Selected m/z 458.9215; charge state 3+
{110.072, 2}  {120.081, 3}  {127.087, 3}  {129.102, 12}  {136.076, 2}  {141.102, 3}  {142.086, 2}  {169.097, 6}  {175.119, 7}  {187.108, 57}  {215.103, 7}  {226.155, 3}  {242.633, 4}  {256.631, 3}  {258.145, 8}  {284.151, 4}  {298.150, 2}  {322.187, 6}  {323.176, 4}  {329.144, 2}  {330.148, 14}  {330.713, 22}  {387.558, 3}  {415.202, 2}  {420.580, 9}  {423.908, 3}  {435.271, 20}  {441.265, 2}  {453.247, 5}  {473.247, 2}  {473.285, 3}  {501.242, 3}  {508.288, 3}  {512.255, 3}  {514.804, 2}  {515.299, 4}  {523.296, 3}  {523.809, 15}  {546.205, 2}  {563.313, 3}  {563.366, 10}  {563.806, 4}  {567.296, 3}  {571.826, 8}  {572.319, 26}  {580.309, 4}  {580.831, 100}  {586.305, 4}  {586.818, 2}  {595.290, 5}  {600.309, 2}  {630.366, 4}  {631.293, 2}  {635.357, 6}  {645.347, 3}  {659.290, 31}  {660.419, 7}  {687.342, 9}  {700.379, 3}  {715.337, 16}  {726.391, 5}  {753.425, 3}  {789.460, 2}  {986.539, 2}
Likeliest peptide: DVNTREPKLFR
Confidence: confident, 99%
Molecular formula: C60H99N19O18
Monoisotopic mass: 1373.7415 Da
Precursor error: +0.8 ppm
Matched intensity: 67%
Bond coverage: 10 of 10
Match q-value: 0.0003
Stretches of unproven order: none
Fragment matches:
| m/z | ion |
|---|---|
| 580.831 | y9²⁺ |
| 187.108 | a2 |
| 572.319 | y9-NH3²⁺ |
| 330.713 | y5²⁺ |
| 435.271 | y3 |
| 715.337 | b6 |
| 523.809 | y8²⁺ |
| 563.366 | y4 |
| 687.342 | a6 |
| 420.580 | y10³⁺ |
| 571.826 | y9-H2O²⁺ |
| 660.419 | y5 |
| 175.119 | y1 |
| 215.103 | b2 |
| 322.187 | y2 |
| 453.247 | precursor-NH3³⁺ |
| 515.299 | y8-NH3²⁺ |
| 630.366 | y10²⁺ |
| 501.242 | int. NTRE |
| 226.155 | int. PK |
| 120.081 | immonium F |
| 473.285 | y7²⁺ |
| 387.558 | y9³⁺ |
| 514.804 | y8-H2O²⁺ |
| 789.460 | y6 |
| 329.144 | b3 |

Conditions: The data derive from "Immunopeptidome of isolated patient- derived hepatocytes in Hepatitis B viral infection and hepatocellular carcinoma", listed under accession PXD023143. Sample organism: Homo sapiens. No protease was added before measurement. Spectra from Orbitrap Fusion Lumos, fragmentation method HCD.